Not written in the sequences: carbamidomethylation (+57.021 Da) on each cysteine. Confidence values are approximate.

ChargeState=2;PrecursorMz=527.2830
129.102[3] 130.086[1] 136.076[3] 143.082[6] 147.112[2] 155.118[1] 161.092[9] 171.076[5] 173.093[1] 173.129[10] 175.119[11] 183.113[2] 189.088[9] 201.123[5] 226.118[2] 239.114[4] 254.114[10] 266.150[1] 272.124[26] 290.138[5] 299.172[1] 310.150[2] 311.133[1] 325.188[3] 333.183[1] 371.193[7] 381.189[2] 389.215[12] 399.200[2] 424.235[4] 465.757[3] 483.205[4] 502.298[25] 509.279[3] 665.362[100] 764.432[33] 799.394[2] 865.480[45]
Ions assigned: 136.076 -> Y immonium | 161.092 -> a2 | 171.076 -> b2-H2O | 173.129 -> internal TV-CO | 175.119 -> y1 | 183.113 -> internal TV-H2O | 189.088 -> b2 | 201.123 -> internal TV | 272.124 -> b3-H2O | 290.138 -> b3 | 333.183 -> y5^2 | 371.193 -> b4-H2O | 389.215 -> y3 | 424.235 -> y7-H2O^2 | 502.298 -> y4 | 665.362 -> b6 | 764.432 -> b7 | 865.480 -> y7
Candidate sequences:
1. STTVYLVDR, probability 99%
Modifications: none
Chemical formula: C46H76N12O16
Theoretical neutral mass: 1052.5502 Da
Bonds covered: 7 of 8
Measured neutral mass: 1052.551 Da
Order not shown by the fragments: S1-T2

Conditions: Organisms in this study: Spodoptera frugiperda and Trichoplusia ni. Experimental condition: strain: High Five; material: cells; extract: tryptic peptides, high pH reversed-phase prefractionated; method: MaxQuant Andromeda peak list, HCD FTMS. Enzyme used for proteolysis: trypsin. These are deconvoluted peaks, so an ion of higher charge, the precursor included, can appear at its 1+ m/z.